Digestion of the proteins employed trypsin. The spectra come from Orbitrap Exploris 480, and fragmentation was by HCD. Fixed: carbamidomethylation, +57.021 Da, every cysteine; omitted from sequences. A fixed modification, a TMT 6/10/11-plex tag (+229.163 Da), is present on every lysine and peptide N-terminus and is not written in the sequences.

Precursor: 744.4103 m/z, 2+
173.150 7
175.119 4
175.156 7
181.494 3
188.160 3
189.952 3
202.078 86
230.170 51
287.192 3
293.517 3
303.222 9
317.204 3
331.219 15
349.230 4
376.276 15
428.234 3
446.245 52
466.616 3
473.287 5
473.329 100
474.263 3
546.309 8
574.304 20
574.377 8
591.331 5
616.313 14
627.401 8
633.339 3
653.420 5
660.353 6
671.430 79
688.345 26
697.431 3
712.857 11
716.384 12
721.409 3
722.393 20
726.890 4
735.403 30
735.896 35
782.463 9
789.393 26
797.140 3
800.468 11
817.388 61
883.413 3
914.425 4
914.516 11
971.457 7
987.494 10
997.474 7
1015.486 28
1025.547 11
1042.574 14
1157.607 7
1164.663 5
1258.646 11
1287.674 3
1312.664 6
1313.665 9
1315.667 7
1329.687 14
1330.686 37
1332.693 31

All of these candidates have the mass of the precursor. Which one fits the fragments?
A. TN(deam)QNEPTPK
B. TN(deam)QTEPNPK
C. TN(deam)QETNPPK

A

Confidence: very strong, 99%
Peak labels: whole tag at 230.170, a1 at 303.222, b1 at 331.219, y1 at 376.276, b2-18 at 428.234, b2 at 446.245, y2 at 473.329, a3 at 546.309, b3 at 574.304, y3 at 574.377, y4-18 at 653.420, a4 at 660.353, y4 at 671.430, b4 at 688.345, precursor-18^2 at 735.403, precursor-17^2 at 735.896, y5-18 at 782.463, a5 at 789.393, y5 at 800.468, b5 at 817.388, y6 at 914.516, a7 at 987.494, b7-18 at 997.474, b7 at 1015.486, y7-17 at 1025.547, y7 at 1042.574, y8 at 1157.607